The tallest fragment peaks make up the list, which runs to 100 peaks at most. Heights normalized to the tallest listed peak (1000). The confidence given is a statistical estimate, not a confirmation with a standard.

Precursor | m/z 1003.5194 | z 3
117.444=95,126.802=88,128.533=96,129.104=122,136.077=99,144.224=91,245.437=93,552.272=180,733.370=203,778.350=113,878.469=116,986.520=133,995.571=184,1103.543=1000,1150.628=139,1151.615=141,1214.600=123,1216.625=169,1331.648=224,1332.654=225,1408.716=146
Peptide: LLYTRDQIFEEGVLDLPEIEEYAPR
Conf.: 90%
Formula: C137H210N32O44; Calculated mass: 3007.5179 Da; Error: +6.1 ppm; Share of listed intensity explained: 63%; Cleavages seen: 6 of 24; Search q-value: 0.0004; Precursor neutral mass: 3007.536 Da; Residues the ladder does not order: L1-F9, V13-L14, P17-R25
Peak annotations: y9 = 1103.543; y9++ = 552.272; y10 = 1216.625; y11 = 1331.648; b9 = 1150.628; b11 = 1408.716; b12++ = 733.370; immonium Y = 136.077; y11 13C = 1332.654

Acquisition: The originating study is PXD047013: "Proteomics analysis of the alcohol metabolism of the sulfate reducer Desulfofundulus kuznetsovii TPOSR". The sample material stems from Desulfofundulus sp. TPOSR. The sample: strain: TPOSR (DSM 110707); genome: GCF_011393055.1; material: cells; treatment: lactate (20 mM) as electron donor; time: mid-exponential phase. Proteolytic enzyme: trypsin. Fragmentation was carried out by HCD, with Orbitrap Exploris 480 as the instrument.